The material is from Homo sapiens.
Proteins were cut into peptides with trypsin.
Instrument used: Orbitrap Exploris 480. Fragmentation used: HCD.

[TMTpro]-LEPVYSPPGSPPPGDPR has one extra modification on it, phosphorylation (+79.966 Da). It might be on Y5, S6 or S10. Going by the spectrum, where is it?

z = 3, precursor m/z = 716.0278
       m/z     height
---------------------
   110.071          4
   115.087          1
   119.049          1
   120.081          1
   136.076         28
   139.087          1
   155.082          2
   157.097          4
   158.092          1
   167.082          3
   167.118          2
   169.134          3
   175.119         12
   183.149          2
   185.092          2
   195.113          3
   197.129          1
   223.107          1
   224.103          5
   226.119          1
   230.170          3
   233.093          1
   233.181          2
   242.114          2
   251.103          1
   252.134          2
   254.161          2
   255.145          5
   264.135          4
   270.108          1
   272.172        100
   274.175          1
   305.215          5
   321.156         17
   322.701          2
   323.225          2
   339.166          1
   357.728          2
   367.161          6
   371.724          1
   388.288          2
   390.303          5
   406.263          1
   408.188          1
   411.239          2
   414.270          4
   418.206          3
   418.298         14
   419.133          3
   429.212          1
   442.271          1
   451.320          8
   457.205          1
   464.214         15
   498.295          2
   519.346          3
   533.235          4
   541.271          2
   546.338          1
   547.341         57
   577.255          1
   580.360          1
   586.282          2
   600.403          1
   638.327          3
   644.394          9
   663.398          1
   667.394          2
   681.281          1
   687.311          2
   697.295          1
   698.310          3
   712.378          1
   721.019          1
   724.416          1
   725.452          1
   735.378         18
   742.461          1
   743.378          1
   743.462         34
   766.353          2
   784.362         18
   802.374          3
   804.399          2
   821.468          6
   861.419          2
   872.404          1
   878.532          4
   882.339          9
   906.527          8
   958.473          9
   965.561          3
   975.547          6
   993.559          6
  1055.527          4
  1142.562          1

The site is S10, that is, [TMTpro]-LEPVYSPPGS[Phospho]PPPGDPR. y11(2+) at 577.255 and b6 at 993.559 can be explained by S10 but not by S6. S10, not Y5, is consistent with y11(2+) at 577.255, b5 at 906.527 and b6 at 993.559.

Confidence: highly likely, 90%
Interpreted peaks:
- immonium Y, 136.076
- internal PG, 155.082
- internal SP-CO, 157.097
- y1-NH3, 158.092
- internal SP-H2O, 167.082
- internal PP-CO, 167.118
- internal PV-CO, 169.134
- y1, 175.119
- internal SP, 185.092
- internal PP, 195.113
- internal PV, 197.129
- internal YS-CO, 223.107
- internal YS-H2O, 233.093
- internal YS, 251.103
- internal PPG, 252.134
- y2-H2O, 254.161
- y2-NH3, 255.145
- internal PGD, 270.108
- y2, 272.172
- tag ion, 305.215
- internal SPPG, 339.166
- internal PPGD, 367.161
- a1, 390.303
- b1, 418.298
- internal PPGS[Phospho], 419.133
- internal PPPGD, 464.214
- a2, 519.346
- y5, 541.271
- b2, 547.341
- y11(2+), 577.255
- y6, 638.327
- b3, 644.394
- b4-H2O, 725.452
- y7, 735.378
- b4, 743.462
- y8-H3PO4, 804.399
- y9-H3PO4, 861.419
- a5, 878.532
- b5, 906.527
- y10-H3PO4, 958.473
- a6, 965.561
- b6-H2O, 975.547
- b6, 993.559
- y11-H3PO4, 1055.527
- y12-H3PO4, 1142.562